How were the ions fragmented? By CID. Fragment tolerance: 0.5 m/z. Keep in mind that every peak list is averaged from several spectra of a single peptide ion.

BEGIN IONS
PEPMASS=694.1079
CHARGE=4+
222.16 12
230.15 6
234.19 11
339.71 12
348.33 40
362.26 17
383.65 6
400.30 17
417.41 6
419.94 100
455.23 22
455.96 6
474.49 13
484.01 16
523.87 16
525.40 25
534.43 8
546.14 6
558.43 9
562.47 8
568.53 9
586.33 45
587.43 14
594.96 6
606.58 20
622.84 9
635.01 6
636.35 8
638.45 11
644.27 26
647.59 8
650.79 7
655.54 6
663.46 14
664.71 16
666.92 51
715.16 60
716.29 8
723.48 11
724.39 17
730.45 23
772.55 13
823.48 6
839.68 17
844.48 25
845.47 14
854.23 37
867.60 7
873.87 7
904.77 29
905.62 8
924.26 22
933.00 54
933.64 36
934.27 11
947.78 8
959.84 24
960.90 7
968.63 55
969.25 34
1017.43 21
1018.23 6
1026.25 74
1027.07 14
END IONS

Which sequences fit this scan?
{"[TMT6plex]-LGWHDAGTYDK[TMT6plex]NIEEWPQR": "99%"}

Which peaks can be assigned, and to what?
362.26 (b4^2); 400.30 (b2 or y3); 419.94 (b5^2); 455.23 (b6^2); 484.01 (b7^2); 534.43 (b8^2); 558.43 (a3); 586.33 (y4 or b3); 644.27 (b13^3); 715.16 (y9^2); 723.48 (b4); 772.55 (y10^2); 844.48 (y6); 845.47 (y6 isotope); 854.23 (y11^2); 904.77 (y12^2); 933.00 (y13^2); 968.63 (y14^2); 1026.25 (y15^2)

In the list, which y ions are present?
y6, y9, y10, y11, y12, y13, y14 and y15.

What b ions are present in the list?
b4, b5, b6, b7, b8 and b13.